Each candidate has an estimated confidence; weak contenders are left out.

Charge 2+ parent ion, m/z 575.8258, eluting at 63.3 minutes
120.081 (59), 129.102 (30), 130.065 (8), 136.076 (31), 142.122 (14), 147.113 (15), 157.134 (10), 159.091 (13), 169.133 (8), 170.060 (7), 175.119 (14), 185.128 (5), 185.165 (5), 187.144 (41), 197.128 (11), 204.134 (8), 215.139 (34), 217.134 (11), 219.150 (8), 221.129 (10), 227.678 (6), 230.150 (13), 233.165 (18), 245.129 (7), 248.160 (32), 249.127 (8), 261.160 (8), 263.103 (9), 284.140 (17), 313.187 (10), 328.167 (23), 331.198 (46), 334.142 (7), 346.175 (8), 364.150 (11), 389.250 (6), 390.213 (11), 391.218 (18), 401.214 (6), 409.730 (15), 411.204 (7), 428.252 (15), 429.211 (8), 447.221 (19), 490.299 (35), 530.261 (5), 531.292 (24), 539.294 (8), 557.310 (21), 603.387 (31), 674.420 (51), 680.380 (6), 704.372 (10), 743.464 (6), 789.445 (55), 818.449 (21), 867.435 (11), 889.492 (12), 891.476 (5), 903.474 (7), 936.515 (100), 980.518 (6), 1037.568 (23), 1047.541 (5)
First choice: LTFDAITTIR
Match probability: 0.50
Other possibilities: LTFDAITTLR - 0.50
Fragment ions (best match): immonium F (120.081); int(AI-28) (157.134); y1 (175.119); int(AI) (185.128); a2 (187.144); b2-18 (197.128); b2 (215.139); int(FD) (263.103); int(FDA) (334.142); int(TFD) (364.150); y3 (389.250); int(FDAI) (447.221); y4 (490.299); b5-18 (530.261); y5 (603.387); y6 (674.420); y7 (789.445); y8 (936.515); y9 (1037.568)

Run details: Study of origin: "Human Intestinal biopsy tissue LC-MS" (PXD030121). The sample analysed here came from Homo sapiens. Recorded for this sample: material: colon biopsy tissue; clinical group: severe ulcerative colitis; treatment: none (no infliximab history). Peptides were produced with trypsin as the protease. Tandem mass spectra were obtained on Orbitrap Exploris 480 by means of HCD fragmentation.